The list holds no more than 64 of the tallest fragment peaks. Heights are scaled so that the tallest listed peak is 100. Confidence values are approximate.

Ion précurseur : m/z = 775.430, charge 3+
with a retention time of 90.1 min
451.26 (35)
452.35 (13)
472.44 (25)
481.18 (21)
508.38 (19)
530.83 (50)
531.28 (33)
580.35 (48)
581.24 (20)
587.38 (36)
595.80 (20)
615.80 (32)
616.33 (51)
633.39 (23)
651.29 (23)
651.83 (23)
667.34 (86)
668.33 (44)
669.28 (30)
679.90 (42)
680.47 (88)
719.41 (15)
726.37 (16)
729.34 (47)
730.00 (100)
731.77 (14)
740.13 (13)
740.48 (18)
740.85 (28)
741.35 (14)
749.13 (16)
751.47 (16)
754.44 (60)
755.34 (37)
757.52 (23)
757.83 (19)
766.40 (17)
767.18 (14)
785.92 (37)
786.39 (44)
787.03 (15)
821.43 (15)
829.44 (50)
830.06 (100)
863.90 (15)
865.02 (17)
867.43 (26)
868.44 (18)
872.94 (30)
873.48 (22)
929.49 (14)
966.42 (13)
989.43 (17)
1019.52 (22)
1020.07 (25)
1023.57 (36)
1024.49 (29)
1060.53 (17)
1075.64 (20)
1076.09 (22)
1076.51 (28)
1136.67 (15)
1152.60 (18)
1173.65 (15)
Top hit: [+304.2071]-SSGPVGTAVIGAGVISSEYLR
P(correct): 0.99
Runners-up: n/a
Theoretical neutral mass: 2323.2708 Da
Share of listed intensity explained: 47%
Cleavages seen: 13 of 20
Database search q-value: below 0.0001
Source protein: NADH-dependent dehydrogenase (KY5_0820, A0A291Q2V0)
Position in protein: 2-22
Protein's organism: Streptomyces formicae
Order taken from the database: S1-P4, V5-V9
Annotation:
451.26  y3
580.35  y4
667.34  y5
754.44  y6
867.43  y7
1023.57  y9
633.39  b4
1060.53  b9
1173.65  b10
587.38  b10^2+
616.33  b11^2+
651.29  b12^2+
679.90  b13^2+
729.34  b14^2+
786.39  b15^2+
829.44  b16^2+
872.94  b17^2+
1019.52  b19^2+
1075.64  b20^2+
508.38  a3
452.35  y3 isotope
581.24  y4 isotope
668.33  y5 isotope
755.34  y6 isotope
868.44  y7 isotope
1024.49  y9 isotope

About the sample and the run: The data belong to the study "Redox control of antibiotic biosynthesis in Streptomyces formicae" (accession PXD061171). Material from Streptomyces formicae was analysed. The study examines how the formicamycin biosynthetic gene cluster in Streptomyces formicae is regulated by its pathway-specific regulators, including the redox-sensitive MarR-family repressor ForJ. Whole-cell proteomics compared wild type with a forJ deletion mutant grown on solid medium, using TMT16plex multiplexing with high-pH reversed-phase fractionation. Recorded for this sample: material: whole-cell biomass; medium: SFM agar; time: 5 days growth. Digested with trypsin. Spectra from Orbitrap Eclipse, fragmentation method CID. The fragment scans are low resolution (about ±0.5 m/z).